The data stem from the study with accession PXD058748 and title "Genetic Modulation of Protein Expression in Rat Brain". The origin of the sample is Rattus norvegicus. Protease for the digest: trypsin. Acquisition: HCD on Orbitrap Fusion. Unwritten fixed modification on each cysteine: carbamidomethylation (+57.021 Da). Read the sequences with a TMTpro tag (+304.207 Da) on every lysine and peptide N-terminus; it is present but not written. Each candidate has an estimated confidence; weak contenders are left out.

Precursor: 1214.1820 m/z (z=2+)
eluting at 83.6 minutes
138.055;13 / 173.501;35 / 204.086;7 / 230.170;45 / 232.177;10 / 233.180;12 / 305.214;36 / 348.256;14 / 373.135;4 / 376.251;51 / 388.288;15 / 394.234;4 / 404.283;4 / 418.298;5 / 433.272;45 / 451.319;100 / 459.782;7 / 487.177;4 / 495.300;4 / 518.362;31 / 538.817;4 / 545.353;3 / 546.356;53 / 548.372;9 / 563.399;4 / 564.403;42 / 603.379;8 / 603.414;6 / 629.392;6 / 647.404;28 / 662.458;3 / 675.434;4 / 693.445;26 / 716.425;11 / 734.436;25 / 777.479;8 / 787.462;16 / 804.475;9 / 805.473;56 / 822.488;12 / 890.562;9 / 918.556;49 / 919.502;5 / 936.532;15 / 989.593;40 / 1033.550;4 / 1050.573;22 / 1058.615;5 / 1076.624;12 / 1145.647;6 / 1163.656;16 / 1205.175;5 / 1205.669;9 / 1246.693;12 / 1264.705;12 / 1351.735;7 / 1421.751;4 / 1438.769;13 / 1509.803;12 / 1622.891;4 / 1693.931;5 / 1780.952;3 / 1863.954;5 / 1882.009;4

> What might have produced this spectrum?
AGITSALASSTLNNEELK, 0.99

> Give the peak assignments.
451.32 is y1+ | 805.47 is b6+ | 546.36 is b3+ | 376.25 is b1+ | 918.56 is b7+ | 433.27 is b2+ | 564.40 is y2+ | 989.59 is b8+ | 305.21 is cleaved tag | 518.36 is a3+ | 647.40 is b4+ | 693.45 is y3+ | 734.44 is b5+ | 1050.57 is y6+ | 1163.66 is b10+ | 787.46 is b6-H2O+ | 936.53 is y5+ | 348.26 is a1+ | 1438.77 is y10+ | 1246.69 is b11-H2O+ | 1076.62 is b9+ | 1509.80 is y11+ | 822.49 is y4+ | 1264.71 is b11+ | 716.43 is b5-H2O+ | 804.48 is y4-H2O+ | 890.56 is a7+ | 1205.67 is prec-NH3++ | 777.48 is a6+ | 1351.74 is y9+ | 629.39 is b4-H2O+ | 1145.65 is b10-H2O+ | 1058.62 is b9-H2O+ | 919.50 is y5-NH3+ | 1205.18 is prec-H2O++ | 1863.95 is b16+ | 1693.93 is y13+ | 675.43 is y3-H2O+ | 1033.55 is y6-NH3+ | 1882.01 is y15+ | 1421.75 is y10-NH3+ | 1622.89 is y12+ | 373.14 is internal NEE | 487.18 is internal NNEE | 1780.95 is y14+

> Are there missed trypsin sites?
No missed cleavages.

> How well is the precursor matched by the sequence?
Theory gives m/z 1214.1830; the error is then -0.8 ppm.